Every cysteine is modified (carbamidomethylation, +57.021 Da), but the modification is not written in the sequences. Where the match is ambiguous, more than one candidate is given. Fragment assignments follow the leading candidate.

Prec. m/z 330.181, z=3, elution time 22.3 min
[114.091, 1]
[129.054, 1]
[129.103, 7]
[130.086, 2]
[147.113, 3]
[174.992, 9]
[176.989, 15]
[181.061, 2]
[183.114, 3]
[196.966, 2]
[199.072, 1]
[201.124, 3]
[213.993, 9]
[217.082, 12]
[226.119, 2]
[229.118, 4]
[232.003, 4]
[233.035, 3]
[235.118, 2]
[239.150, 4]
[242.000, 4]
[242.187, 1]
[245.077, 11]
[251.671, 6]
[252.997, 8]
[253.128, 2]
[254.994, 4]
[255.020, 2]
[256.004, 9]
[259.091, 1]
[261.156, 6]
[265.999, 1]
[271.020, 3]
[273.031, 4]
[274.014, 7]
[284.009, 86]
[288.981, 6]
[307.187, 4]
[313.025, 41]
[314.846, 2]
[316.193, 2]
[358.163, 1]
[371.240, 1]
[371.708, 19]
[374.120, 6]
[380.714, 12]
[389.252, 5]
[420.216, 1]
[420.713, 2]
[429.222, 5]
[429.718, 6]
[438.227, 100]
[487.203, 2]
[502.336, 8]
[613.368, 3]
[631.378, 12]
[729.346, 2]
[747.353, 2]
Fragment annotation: 129.103 y1-18 | 130.086 y1-17 | 147.113 y1 | 201.124 a2 | 217.082 internal DE-28 | 229.118 b2 | 242.187 internal LK | 245.077 internal DE | 251.671 y4^2 | 259.091 internal EE | 261.156 y2 | 307.187 y5-18^2 | 316.193 y5^2 | 358.163 b3 | 371.240 y3-18 | 371.708 y6-18^2 | 374.120 internal DEE | 380.714 y6^2 | 389.252 y3 | 429.222 y7-18^2 | 429.718 y7-17^2 | 438.227 y7^2 | 487.203 b4 | 502.336 y4 | 613.368 y5-18 | 631.378 y5
Peptide call: LDEELKNK
Posterior probability: 0.99
Modified residues: none | Elemental formula: C42H73N11O16 | Monoisotopic mass: 987.5237 Da | Backbone bonds with an ion: 7 of 7 | From protein: Ubiquitin carboxyl-terminal hydrolase 16 (USP16, Q9Y5T5) | Organism: Homo sapiens | Precursor neutral mass: 987.521 Da | Order not fixed by the main ion series: none

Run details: Biological source: Homo sapiens. Enzyme: trypsin. How were the ions fragmented? By HCD.